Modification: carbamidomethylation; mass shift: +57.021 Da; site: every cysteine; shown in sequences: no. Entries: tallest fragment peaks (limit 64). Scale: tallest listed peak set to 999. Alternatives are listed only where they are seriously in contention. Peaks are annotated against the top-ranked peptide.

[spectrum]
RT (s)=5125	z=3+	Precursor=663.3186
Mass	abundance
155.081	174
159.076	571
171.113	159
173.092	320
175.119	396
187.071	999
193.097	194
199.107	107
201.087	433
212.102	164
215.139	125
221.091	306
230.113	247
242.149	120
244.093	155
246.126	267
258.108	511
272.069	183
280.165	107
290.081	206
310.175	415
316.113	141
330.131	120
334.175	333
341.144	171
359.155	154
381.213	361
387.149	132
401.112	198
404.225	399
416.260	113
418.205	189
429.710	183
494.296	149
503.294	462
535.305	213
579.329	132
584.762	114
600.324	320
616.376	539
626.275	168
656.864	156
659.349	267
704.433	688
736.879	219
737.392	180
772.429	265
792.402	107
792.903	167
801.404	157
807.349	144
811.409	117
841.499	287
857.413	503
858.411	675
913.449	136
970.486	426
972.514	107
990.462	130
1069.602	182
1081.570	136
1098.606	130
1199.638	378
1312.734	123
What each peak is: 310.18 is y2 +YK; 381.21 is y3 +A; 494.30 is y4 +L; 704.43 is y6 +PL; 841.50 is y7 +H; 1199.64 is y10 +TQE; 600.32 is y10 2+; 1312.73 is y11 +L; 656.86 is y11 2+; 736.88 is y12 2+ +C; 801.40 is y13 2+ +E; 187.07 is b2 +AD; 258.11 is b3 +A; 387.15 is b4 +E; 1081.57 is y9-NH3; 792.40 is y13-H2O 2+; 857.41 is y14-NH3 2+; 159.08 is a2; 230.11 is a3; 359.16 is a4; 173.09 is int. AE-CO; 201.09 is int. AE; 215.14 is int. LT; 272.07 is int. EC-H2O; 290.08 is int. EC; 316.11 is int. DAE; 330.13 is int. AEE; 792.90 is y13-H2O 2+ M+1
Proposed sequence: ADAEECLTQEHPLLAYK (0.99)
Molecular formula: C86H134N22O30S
Monoisotopic mass: 1986.9357 Da
Explained intensity: 51%
Order taken from the database: A1-D2, T8-E10, P12-L13, Y16-K17

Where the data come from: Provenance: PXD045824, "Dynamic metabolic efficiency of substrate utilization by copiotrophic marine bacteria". Species listed for the study: Alteromonas macleodii and Ruegeria pomeroyi DSS-3. Conditions of this sample: strain: DSS-3; material: cells; medium: acetate. Proteolytic enzyme: trypsin. The instrument in this experiment was Orbitrap Fusion.